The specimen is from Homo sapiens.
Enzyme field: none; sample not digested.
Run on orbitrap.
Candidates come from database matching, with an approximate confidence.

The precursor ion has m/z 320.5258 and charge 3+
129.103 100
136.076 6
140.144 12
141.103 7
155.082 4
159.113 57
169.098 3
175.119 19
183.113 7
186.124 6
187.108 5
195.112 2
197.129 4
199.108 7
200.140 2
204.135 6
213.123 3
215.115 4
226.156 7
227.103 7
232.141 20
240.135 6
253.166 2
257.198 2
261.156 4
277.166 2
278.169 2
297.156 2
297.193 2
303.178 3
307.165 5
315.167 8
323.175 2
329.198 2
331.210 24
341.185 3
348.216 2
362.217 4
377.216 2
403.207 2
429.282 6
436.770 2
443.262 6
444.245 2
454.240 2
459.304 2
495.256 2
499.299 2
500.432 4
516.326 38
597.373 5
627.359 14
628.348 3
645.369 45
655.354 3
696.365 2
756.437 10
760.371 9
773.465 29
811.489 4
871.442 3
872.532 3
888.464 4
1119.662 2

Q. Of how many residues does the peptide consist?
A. It has 9 residues.

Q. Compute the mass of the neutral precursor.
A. 958.556 Da = 3 × (m/z − 1.00728).

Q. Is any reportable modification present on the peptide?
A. No modifications to list.

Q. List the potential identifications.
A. SVKEGKVGR - confident

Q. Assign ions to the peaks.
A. 159.113 = a(2)+, 169.098 = b(2)-H2O+, 175.119 = y(1)+, 186.124 = internal-GK, 187.108 = b(2)+, 215.115 = y(2)-NH3+, 232.141 = y(2)+, 297.156 = internal-KEG-H2O, 297.193 = b(3)-H2O+, 315.167 = internal-KEG, 331.210 = y(3)+, 436.770 = y(8)++, 443.262 = internal-KEGK, 444.245 = b(4)+, 459.304 = y(4)+, 499.299 = y(5)-NH3+, 516.326 = y(5)+, 627.359 = y(6)-H2O+, 628.348 = y(6)-NH3+, 645.369 = y(6)+, 756.437 = y(7)-NH3+, 773.465 = y(7)+, 872.532 = y(8)+

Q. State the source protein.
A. Splicing factor 1 (SF1, Q15637), residues 182 to 190.

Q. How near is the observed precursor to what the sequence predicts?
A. Theoretical m/z 320.5259; mass error -0.4 ppm.

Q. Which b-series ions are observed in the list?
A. b2 and b4.